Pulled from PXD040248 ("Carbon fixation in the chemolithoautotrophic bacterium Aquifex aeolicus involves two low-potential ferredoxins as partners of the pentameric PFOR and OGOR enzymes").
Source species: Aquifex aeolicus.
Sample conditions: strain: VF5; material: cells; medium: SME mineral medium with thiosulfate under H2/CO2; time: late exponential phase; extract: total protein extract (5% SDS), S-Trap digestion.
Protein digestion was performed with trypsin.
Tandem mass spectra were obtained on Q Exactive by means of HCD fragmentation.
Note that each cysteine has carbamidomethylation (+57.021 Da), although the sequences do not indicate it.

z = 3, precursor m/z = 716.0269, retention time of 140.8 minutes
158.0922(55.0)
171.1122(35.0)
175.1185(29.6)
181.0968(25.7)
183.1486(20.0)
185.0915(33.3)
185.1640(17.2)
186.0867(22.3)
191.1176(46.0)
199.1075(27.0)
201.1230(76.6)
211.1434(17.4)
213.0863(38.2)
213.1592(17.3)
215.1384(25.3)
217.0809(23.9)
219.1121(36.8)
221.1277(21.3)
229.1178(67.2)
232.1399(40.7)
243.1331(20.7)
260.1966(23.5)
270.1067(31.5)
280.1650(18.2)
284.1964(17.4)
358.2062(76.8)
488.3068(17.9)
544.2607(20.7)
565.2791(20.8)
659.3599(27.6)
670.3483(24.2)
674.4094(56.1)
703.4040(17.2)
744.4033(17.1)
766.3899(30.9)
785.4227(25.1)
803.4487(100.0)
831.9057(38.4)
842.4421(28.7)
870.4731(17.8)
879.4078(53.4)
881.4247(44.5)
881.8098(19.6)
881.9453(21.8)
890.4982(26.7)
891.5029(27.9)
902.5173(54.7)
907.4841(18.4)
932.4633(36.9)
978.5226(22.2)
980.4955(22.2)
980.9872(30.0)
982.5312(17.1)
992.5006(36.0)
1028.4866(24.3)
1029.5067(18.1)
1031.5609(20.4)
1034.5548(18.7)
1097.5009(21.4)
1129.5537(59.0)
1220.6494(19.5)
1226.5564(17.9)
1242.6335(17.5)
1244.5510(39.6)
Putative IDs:
1. DPGIFHVDFSEVESVEVIK [very high, 99%]
Mods: none
Formula: C98H148N22O32
Calculated mass: 2145.0630 Da
Share of listed intensity explained: 28%
Cleavages seen: 11 of 18
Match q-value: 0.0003
Source protein: Outer membrane protein c (oprC, O66812)
Taxon: Aquifex aeolicus
Measured neutral mass: 2145.059 Da
Identified fragments:
- 185.0915: a2
- 213.0863: b2
- 260.1966: y2
- 270.1067: b3
- 488.3068: y4
- 674.4094: y6
- 766.3899: b7
- 803.4487: y7
- 881.4247: b8
- 902.5173: y8
- 1028.4866: b9
- 1031.5609: y9
- 1097.5009: b10-H2O
- 1226.5564: b11-H2O
- 1244.5510: b11